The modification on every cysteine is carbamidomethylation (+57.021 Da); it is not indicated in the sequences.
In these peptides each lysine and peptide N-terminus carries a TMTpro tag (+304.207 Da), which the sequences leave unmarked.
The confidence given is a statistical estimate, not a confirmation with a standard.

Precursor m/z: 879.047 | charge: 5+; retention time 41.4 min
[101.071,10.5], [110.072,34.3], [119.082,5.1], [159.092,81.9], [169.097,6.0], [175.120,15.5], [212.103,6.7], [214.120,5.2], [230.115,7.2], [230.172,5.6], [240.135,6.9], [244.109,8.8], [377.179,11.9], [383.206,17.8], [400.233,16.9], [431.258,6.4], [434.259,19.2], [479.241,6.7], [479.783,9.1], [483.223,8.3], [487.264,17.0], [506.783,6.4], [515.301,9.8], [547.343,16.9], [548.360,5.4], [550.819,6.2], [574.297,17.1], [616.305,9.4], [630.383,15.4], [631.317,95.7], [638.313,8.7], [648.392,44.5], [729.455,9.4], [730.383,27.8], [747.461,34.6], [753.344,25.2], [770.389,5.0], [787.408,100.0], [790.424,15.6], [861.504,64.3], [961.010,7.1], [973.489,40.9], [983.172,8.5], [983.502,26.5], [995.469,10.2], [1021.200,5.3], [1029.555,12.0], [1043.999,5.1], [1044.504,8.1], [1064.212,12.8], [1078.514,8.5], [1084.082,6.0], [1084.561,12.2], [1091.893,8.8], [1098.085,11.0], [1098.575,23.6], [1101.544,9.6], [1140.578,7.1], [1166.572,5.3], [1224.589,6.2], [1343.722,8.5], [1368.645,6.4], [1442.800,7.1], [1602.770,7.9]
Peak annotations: immonium Q (101.07), immonium H (110.07), immonium W (159.09), internal-PA (169.10), y1 (175.12), internal-NP (212.10), internal-VN (214.12), internal-TQ (230.12), internal-PAA (240.14), internal-WG (244.11), y3-17 (383.21), y3 (400.23), b1 (434.26), internal-PAAAGD (483.22), y4 (487.26), b2 (547.34), y5 (574.30), internal-PIMHH (616.31), b3-18 (630.38), y6 (631.32), internal-PPSQID (638.31), b3 (648.39), b4-18 (729.46), y7 (730.38), b4 (747.46), y8-17 (770.39), y8 (787.41), b13^2 (790.42), b5 (861.50), b16^2 (961.01), y9 (973.49), b25^3 (983.17), b25^3 13C (983.50), b17^2 (1029.56), b18^2 (1098.09), y10 (1101.54), b11 (1343.72), b12 (1442.80)
Best hit: ELTVNPAAAGDVHPIMHHPPSQIDDLETQWGVGSSPQR (firm)
Modified residues: only the fixed ones | Calculated monoisotopic mass: 4390.1725 Da | Matched intensity: 79% | Organism: Mus musculus | Stretches of unproven order: P6-D11, P14-M16, P19-D25, L26-T28, P36-Q37

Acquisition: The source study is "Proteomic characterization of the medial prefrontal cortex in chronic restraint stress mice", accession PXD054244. The sample was taken from Mus musculus. Experimental condition: material: medial prefrontal cortex. Digest: trypsin. MS instrument: Orbitrap Fusion Lumos.